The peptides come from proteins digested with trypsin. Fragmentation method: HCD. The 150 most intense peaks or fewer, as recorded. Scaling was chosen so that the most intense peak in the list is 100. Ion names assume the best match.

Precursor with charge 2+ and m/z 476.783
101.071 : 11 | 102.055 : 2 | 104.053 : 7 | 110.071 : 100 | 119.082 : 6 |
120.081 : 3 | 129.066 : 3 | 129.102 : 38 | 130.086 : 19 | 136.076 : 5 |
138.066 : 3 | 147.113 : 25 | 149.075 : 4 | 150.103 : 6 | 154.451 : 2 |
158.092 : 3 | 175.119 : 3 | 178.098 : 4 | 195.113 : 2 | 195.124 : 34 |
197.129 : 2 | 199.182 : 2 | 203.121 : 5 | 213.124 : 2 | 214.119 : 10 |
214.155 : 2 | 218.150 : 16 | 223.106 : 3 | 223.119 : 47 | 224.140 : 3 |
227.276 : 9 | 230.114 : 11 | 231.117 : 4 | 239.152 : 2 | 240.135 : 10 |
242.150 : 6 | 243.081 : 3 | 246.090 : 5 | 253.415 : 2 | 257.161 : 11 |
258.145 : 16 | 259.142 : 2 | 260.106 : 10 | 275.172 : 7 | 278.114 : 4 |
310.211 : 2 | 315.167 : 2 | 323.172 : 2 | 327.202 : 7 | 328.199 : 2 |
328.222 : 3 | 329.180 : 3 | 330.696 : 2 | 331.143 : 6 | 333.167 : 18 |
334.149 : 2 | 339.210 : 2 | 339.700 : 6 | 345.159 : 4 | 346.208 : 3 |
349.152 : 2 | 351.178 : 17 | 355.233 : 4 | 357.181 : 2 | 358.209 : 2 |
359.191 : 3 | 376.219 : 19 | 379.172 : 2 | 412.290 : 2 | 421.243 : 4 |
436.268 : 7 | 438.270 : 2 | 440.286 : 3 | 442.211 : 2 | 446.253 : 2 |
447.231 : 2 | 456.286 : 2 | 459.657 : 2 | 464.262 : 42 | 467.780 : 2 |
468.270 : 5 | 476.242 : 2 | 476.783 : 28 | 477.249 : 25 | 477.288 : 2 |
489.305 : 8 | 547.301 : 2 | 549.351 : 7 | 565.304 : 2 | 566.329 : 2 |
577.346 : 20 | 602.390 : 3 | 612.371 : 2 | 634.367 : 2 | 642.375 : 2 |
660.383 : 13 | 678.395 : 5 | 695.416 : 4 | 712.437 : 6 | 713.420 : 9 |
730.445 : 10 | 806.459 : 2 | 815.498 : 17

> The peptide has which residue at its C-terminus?
Residue: lysine (K).

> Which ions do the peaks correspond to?
immonium Q (101.071), immonium H (110.071), y1-H2O (129.102), y1-NH3 (130.086), y1 (147.113), b3 (214.119), TQ internal (230.114), TQ internal+i (231.117), y2-H2O (257.161), y2-NH3 (258.145), y2 (275.172), LLT-H2O internal (310.211), LLT internal (328.222), b7-H2O(2+) (330.696), b4-H2O (333.167), b7(2+) (339.700), b4 (351.178), y3-H2O (358.209), y3-NH3 (359.191), y3 (376.219), a5 (436.268), b5-H2O (446.253), b5 (464.262), parent-H2O(2+) (467.780), parent-NH3(2+) (468.270), parent(2+) (476.783), parent(2+)+i (477.288), y4 (489.305), a6 (549.351), b6 (577.346), y5 (602.390), b7-H2O (660.383), b7 (678.395), b8 (806.459)

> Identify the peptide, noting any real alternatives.
#1 AAAHLLTQK: 0.99

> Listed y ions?
y1, y2, y3, y4 and y5.

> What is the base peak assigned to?
m/z 110.071: immonium H, the immonium ion of histidine.

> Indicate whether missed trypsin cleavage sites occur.
None were missed.